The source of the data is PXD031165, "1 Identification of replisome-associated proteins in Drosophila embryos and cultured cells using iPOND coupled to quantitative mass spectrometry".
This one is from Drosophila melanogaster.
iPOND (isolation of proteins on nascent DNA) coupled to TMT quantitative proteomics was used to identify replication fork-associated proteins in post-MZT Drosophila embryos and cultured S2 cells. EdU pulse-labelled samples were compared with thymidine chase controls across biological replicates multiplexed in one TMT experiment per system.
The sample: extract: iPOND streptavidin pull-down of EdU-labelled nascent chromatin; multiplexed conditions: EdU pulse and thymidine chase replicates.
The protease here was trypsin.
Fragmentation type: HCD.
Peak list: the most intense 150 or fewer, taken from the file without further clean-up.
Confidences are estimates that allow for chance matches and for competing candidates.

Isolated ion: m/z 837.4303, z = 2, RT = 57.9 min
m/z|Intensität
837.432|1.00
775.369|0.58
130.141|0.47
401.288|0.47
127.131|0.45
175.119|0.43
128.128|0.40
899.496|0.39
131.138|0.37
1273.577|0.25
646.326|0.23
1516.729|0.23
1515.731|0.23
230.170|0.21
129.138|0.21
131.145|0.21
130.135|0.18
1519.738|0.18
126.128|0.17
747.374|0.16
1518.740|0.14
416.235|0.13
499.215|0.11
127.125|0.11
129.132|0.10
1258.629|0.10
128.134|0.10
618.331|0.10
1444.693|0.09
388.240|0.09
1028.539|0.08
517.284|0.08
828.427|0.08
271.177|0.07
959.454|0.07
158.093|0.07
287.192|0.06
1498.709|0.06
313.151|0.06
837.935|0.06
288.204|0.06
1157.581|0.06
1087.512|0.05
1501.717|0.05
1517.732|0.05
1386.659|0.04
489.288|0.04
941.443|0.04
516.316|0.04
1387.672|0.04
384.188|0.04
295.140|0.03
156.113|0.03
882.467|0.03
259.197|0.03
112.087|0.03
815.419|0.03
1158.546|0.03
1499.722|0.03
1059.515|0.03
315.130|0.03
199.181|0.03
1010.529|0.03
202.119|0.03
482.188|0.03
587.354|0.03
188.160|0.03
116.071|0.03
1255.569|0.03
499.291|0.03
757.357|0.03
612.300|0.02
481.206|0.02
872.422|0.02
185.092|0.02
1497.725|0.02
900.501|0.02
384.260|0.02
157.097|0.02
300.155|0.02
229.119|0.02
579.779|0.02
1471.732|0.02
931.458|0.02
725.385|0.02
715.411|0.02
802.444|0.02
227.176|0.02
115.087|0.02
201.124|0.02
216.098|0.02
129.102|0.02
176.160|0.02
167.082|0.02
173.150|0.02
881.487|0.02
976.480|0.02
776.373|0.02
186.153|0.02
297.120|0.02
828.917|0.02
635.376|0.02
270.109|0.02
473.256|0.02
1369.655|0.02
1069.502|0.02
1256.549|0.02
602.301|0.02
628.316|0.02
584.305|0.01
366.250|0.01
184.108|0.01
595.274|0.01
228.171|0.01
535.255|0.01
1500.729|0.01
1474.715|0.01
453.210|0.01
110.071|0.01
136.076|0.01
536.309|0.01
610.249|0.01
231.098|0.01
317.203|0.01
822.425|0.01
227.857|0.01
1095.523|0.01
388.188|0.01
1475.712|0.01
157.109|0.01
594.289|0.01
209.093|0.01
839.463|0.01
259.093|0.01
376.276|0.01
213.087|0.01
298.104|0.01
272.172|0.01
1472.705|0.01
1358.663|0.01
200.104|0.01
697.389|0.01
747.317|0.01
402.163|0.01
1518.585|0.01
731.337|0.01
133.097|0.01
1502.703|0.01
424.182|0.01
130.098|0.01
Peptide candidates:
- (+229.16)-GETEEPSQADLLR, very strong
Mods: a TMT 6/10/11-plex tag on the N-terminus | Molecular formula: C67[13C]4H117N18[15N]O27 | Theoretical neutral mass: 1672.8471 Da | Bonds covered: 12 of 12 | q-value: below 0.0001 | Measured neutral mass: 1672.846 Da | Order taken from the database: none
Ion assignments:
  175.119 y1 +R
  288.204 y2 +L
  401.288 y3 +L
  516.316 y4 +D
  587.354 y5 +A
  715.411 y6 +Q
  802.444 y7 +S
  899.496 y8 +P
  1028.539 y9 +E
  1157.581 y10 +E
  1258.629 y11 +T
  287.192 b1 +(+229.16)-G
  416.235 b2 +E
  517.284 b3 +T
  646.326 b4 +E
  775.369 b5 +E
  872.422 b6 +P
  959.454 b7 +S
  1087.512 b8 +Q
  1158.546 b9 +A
  1273.577 b10 +D
  1386.659 b11 +L
  157.109 y1-18
  158.093 y1-17
  271.177 y2-17
  384.260 y3-17
  499.291 y4-17
  881.487 y8-18
  882.467 y8-17
  1010.529 y9-18
  628.316 b4-18
  757.357 b5-18
  941.443 b7-18
  1069.502 b8-18
  1255.569 b10-18
  1256.549 b10-17
  259.197 a1
  388.240 a2
  489.288 a3
  618.331 a4
  747.374 a5
  931.458 a7
  1059.515 a8
  1358.663 a11
  828.427 precursor-18(2+)
  828.917 precursor-17(2+)
  837.432 precursor(2+)
  157.097 internal PS-28
  167.082 internal PS-18
  185.092 internal PS
  199.181 internal LL-28
  200.104 internal QA
  201.124 internal DL-28
  213.087 internal ET-18
  216.098 internal SQ
  227.176 internal LL
  229.119 internal DL
  231.098 internal ET
  259.093 internal EE
  295.140 internal PSQ-18
  300.155 internal ADL
  313.151 internal PSQ
  315.130 internal QAD
  384.188 internal PSQA
  402.163 internal SQAD
  499.215 internal PSQAD
  612.300 internal PSQADL
  112.087 immonium R-17
  230.170 intact tag
  126.128 reporter ion
  127.125 reporter ion
  127.131 reporter ion
  128.128 reporter ion
  128.134 reporter ion
  129.132 reporter ion
  129.138 reporter ion
  130.135 reporter ion
  130.141 reporter ion
  131.138 reporter ion
  131.145 reporter ion
  776.373 b5 isotope
  837.935 precursor(2+) isotope
  900.501 y8 isotope
  1387.672 b11 isotope